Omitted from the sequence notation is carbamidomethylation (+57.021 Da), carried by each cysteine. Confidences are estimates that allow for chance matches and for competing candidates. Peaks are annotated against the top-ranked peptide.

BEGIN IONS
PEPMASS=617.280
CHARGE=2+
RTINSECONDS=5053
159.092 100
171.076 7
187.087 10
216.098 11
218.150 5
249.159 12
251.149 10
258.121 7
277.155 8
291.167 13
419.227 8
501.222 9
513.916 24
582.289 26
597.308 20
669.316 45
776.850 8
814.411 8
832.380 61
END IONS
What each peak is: 159.092 = imm. W, 216.098 = b3, 291.167 = y3, 419.227 = y4, 501.222 = y8-17^2+, 582.289 = y5, 669.316 = y6, 832.380 = y7
Proposed sequence: SGAWYSYQGSK (0.99)
Formula: C56H76N14O18; Intensity explained: 70%; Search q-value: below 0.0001; From protein: Protein RecA (recA, P08280); Observed mass: 1232.545 Da; Residues whose order the peaks leave open: S1-A3, G9-K11

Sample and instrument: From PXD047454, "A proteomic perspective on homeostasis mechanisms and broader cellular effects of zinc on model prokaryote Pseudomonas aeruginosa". In terms of species, the sample is from Pseudomonas aeruginosa PAO1. Sample conditions: material: cells; medium: M9 minimal medium; time: 16 h (mid-log phase). Cleavage enzyme: trypsin. Mass spectrometer: Q Exactive.